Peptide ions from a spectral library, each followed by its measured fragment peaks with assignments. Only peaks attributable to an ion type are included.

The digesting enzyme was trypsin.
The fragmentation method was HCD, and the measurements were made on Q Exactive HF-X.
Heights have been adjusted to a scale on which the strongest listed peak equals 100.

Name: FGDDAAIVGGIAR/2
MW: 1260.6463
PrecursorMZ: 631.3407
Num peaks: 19
120.0827 100 imm F
175.1216 38 y1
177.1050 11 a2
205.1001 21 b2
258.1123 16 int(DAA)
299.1773 11 int(GGIA)
320.1281 25 b3
371.1972 49 int(DAAI)
435.1576 20 b4
473.2910 66 y5
488.1854 11 b5-18
572.3597 96 y6
577.2324 17 b6
685.4464 73 y7
756.4828 73 y8
827.5234 27 y9
942.5538 15 y10
1057.5796 12 y11
1114.6025 15 y12
Confidence: 0.99

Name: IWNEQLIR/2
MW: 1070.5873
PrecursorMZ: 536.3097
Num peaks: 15
102.0567 4 imm E
159.0938 22 imm W
175.1215 20 y1
272.1796 31 a2
288.2074 11 y2
300.1753 16 b2
372.1559 4 int(NEQ)
401.2906 5 y3
471.2538 6 y7-17(2+)
529.3541 13 y4
658.3982 16 y5
755.4152 9 y6-17
772.4417 100 y6
941.4969 5 y7-17
958.5229 32 y7
Confidence: 0.99

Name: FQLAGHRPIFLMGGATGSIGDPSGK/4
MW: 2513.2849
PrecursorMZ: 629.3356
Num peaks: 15
104.0546 24 imm M
120.0828 40 imm F
129.1042 13 y1-18
147.1149 27 y1
388.2244 100 y4
560.2751 80 y6
584.3292 12 b10(2+)
640.8734 28 b11(2+)
673.3604 20 y7
706.3975 13 b12(2+)
760.3902 17 y8
763.4198 45 b14(2+)
798.9383 34 b15(2+)
817.4162 18 y9
912.4885 19 b18-18(2+)
Confidence: 0.99

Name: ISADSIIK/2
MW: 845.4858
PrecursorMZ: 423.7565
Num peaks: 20
129.1042 31 y1-18
130.0885 8 y1-17
147.1150 16 y1
173.1309 49 a2
183.1152 6 b2-18
201.1263 26 b2
260.2006 22 y2
274.1071 7 int(SAD)
361.1401 8 int(SADS)
369.1810 6 b4-18
373.2879 4 y3
387.1926 8 b4
446.2291 7 a5
456.2152 16 b5-18
460.3195 15 y4
474.2242 13 b5
575.3462 9 y5
646.3842 40 y6
715.4055 5 y7-18
733.4191 100 y7
Confidence: 0.99

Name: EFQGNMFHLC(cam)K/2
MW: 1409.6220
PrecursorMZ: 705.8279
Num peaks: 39
101.0728 68 imm Q
102.0567 7 a1
104.0545 9 imm M
110.0733 13 imm H
120.0828 41 imm F
129.1042 21 y1-18
130.0884 16 y1-17
147.1150 31 y1
186.0916 11 int(QG)
249.1269 100 a2
251.1543 8 int(HL)
259.1113 44 b2-18
274.1255 7 int(LC(cam))
276.1379 27 int(FQ)
277.1202 16 b2
289.1362 7 y2-18
307.1477 75 y2
387.1717 37 b3-18
398.2262 8 int(FHL)
405.1828 7 b3
420.2336 36 y3
444.1959 8 b4-18
557.2953 48 y4
558.2369 9 b5-18
559.2594 52 y9-17(2+)
567.7720 9 y9(2+)
641.3086 6 y10(2+)
689.2820 18 b6-18
696.8229 19 precursor-18(2+)
697.3242 20 precursor-18(2+) isotope
835.4058 20 y6
949.4479 15 y7
973.4115 5 b8-18
974.4042 6 b8-17
989.4445 11 y8-17
991.4256 6 b8
1006.4741 74 y8
1117.5094 27 y9-17
1134.5260 13 y9
Confidence: 0.99

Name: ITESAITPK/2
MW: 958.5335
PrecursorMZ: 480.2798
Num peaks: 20
102.0568 24 imm E
129.1043 45 y1-18
130.0883 21 y1-17
147.1150 41 y1
187.1468 96 a2
197.1312 36 b2-18
215.1422 57 b2
226.1587 14 y2-18
244.1691 100 y2
345.2180 48 y3
389.1714 11 int(TESA)
484.2477 16 b5-18
502.2582 13 b5
529.3427 13 y5
615.3435 15 b6
616.3748 61 y6
727.4065 17 y7-18
745.4193 89 y7
828.4609 12 y8-18
846.4683 91 y8
Confidence: 0.99